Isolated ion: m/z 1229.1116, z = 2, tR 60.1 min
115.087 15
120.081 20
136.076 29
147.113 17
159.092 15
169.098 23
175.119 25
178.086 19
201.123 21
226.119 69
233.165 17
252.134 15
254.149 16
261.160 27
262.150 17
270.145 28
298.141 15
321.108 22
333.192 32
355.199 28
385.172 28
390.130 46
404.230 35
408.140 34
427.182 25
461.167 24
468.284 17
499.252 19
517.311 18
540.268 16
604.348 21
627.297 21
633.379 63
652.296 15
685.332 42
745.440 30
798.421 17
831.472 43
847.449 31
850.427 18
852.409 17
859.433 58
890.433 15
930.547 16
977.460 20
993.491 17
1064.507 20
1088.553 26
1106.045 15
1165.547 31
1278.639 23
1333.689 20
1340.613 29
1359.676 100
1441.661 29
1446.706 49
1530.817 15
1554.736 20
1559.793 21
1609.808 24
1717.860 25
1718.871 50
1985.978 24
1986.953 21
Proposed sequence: FVPQPAEELSPSSPMDAWILSR
Confidence in the match: 90%
Calculated monoisotopic mass: 2456.2046 Da
Mass error: +1.6 ppm
Explained intensity: 26%
Species: Homo sapiens
Observed mass: 2456.209 Da
Stretches of unproven order: F1-V2, P3-Q4, P5-E8, P11-S13, P14-D16, A17-L20
Fragment matches: {"175.119": "y_1", "262.150": "y_2", "745.440": "y_6", "1088.553": "y_9", "1359.676": "y_12", "1446.706": "y_13", "1559.793": "y_14", "1985.978": "y_18", "993.491": "y_18 2+", "1106.045": "y_20 2+", "298.141": "internal-PAE", "427.182": "internal-PAEE", "540.268": "internal-PAEEL", "627.297": "internal-PAEELS", "652.296": "internal-PQPAEE", "120.081": "immonium F", "159.092": "immonium W"}

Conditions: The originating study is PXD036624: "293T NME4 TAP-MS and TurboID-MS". Sample source (organism): Homo sapiens. Sample conditions: strain: HEK293T; material: cells; treatment: bait: NME4. The peptides result from digestion with trypsin. Mass spectrometer: Q Exactive HF. Fragmentation method: HCD.